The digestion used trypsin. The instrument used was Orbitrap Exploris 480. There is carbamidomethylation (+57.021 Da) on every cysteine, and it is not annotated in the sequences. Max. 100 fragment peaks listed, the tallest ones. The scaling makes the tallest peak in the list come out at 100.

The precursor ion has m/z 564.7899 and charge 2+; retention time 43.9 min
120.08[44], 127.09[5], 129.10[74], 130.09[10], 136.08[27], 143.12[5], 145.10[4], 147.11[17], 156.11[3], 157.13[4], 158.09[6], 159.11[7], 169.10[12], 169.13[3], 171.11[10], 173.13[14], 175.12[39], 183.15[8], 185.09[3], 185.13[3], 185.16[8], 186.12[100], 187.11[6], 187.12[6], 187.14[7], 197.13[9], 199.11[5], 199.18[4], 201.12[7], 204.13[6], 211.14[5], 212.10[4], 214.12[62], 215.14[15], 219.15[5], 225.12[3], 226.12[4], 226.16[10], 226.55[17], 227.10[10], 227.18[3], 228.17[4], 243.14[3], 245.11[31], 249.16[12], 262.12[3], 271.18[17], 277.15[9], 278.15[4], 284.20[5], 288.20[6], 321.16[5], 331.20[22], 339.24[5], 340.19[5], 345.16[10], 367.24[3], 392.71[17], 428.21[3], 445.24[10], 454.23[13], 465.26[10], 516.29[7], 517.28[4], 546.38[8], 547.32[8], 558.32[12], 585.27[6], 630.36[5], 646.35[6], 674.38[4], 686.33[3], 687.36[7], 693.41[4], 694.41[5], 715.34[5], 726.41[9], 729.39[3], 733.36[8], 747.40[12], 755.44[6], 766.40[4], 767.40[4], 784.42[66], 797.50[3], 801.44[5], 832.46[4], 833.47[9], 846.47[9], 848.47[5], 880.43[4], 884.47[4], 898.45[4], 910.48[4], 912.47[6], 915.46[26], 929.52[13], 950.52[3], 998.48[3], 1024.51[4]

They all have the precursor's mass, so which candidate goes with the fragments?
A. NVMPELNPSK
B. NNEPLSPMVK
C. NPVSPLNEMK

Best fit: A
Matching b and y ions: 10 for A, 2 for B and 3 for C.

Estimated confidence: 99%
Annotated peaks: 129.10 (y1-18) | 130.09 (y1-17) | 147.11 (y1) | 186.12 (a2) | 187.12 (a2 M+1) | 214.12 (b2) | 331.20 (y3) | 340.19 (int. PEL) | 345.16 (b3) | 392.71 (y7^2+) | 428.21 (y4-17) | 445.24 (y4) | 454.23 (int. PELN) | 558.32 (y5) | 687.36 (y6) | 767.40 (y7-17) | 784.42 (y7) | 915.46 (y8)